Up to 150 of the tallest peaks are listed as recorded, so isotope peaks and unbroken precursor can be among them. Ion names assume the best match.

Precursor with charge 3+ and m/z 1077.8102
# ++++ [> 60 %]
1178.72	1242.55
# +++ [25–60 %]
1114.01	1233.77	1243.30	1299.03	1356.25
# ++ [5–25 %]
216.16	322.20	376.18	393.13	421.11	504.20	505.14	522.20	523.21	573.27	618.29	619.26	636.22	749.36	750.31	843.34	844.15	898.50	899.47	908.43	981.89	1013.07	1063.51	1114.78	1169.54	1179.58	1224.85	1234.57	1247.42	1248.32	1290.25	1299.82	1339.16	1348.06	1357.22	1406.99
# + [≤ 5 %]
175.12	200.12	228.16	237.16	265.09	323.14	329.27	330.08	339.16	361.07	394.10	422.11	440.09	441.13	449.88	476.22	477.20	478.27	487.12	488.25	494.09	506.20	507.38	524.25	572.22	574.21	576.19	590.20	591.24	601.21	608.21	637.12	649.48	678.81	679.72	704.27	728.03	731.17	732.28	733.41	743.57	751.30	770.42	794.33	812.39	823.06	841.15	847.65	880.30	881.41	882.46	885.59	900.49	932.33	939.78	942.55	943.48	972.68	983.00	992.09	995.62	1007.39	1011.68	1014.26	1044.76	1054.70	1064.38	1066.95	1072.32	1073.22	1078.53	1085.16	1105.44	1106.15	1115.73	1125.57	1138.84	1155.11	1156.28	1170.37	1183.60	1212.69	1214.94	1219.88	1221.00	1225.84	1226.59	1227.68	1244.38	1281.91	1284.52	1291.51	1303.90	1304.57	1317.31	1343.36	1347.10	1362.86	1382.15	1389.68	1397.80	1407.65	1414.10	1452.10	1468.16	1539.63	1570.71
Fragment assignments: 175.12 is y_1 | 322.20 is y_2 | 393.13 is a_3 | 421.11 is b_3 | 422.11 is b_3 isotope | 504.20 is b_4-H2O | 522.20 is b_4 | 523.21 is b_4 isotope | 618.29 is b_5-H2O | 636.22 is b_5 | 637.12 is b_5 isotope | 732.28 is b_6-NH3 | 749.36 is b_6 | 750.31 is b_6 isotope | 770.42 is y_5 | 881.41 is y_6-NH3 | 898.50 is y_6 | 899.47 is y_6 isotope | 981.89 is y_15(2+) | 1114.01 is y_17(2+) | 1226.59 is y_9-NH3 | 1227.68 is y_9-NH3 isotope | 1242.55 is y_19(2+) | 1299.03 is y_20(2+)
Match: C(pyrocam)NYTNIQETYFEVTELTEDQRYEFR
Confidence: 0.70
Next best: n/a
Neutral mass: 3230.409 Da

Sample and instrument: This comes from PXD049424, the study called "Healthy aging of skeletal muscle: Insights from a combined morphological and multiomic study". The sample derives from Homo sapiens. Sample details: material: skeletal muscle biopsy; clinical group: healthy (no neuromuscular disorder); extract: whole tissue protein lysate, tryptic digest. Protease used: trypsin. Acquired on Orbitrap Fusion Lumos with HCD. Fragment m/z values are accurate only to about 0.5.